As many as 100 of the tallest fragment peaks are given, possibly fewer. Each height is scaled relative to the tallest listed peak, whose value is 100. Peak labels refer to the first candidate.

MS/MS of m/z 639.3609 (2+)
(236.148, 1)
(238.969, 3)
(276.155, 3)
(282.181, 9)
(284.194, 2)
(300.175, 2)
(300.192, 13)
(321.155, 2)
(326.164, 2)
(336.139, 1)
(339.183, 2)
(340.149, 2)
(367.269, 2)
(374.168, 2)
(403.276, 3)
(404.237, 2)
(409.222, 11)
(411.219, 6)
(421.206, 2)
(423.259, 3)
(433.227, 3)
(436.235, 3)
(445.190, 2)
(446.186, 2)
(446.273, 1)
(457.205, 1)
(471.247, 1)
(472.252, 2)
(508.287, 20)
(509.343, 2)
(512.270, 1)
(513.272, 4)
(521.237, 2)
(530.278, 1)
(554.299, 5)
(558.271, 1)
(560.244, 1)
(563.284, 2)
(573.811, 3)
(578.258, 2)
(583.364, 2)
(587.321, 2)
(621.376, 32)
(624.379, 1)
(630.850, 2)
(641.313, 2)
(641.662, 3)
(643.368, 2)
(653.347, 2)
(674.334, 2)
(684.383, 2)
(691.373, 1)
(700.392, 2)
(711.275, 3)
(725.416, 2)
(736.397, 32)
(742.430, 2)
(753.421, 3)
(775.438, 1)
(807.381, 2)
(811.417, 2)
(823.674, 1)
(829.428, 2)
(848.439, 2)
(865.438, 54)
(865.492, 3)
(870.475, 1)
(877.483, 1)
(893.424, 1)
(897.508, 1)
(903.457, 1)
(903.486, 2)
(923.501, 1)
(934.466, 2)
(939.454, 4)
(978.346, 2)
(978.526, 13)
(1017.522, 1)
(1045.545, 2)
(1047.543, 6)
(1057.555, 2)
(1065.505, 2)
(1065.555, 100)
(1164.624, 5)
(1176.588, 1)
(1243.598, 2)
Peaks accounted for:
| m/z | ion |
|---|---|
| 409.222 | y(3) +AYR |
| 508.287 | y(4) +V |
| 621.376 | y(5) +L |
| 736.397 | y(6) +D |
| 865.438 | y(7) +E |
| 433.227 | y(7)^2 |
| 978.526 | y(8) +I |
| 1065.555 | y(9) +S |
| 1164.624 | y(10) +V |
| 300.192 | b(3) +LVS |
| 321.155 | y(2)-NH3 |
| 1047.543 | y(9)-H2O |
| 573.811 | y(10)-H2O^2 |
| 282.181 | b(3)-H2O |
| 630.850 | parent-NH3^2 |
| 445.190 | int. SIED |
| 471.247 | int. IEDL |
Leading candidate: LVSIEDLVAYR, probability 99%
Calculated monoisotopic mass: 1276.7027 Da
Matched intensity: 69%
Cleavages seen: 8 of 10
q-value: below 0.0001
Species: Flavobacterium johnsoniae
Measured neutral mass: 1276.707 Da

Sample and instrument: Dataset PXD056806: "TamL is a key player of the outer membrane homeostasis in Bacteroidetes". Sample: Flavobacterium johnsoniae. Recorded for this sample: medium: CYE medium. Protein digestion was performed with trypsin. Measured on timsTOF Pro.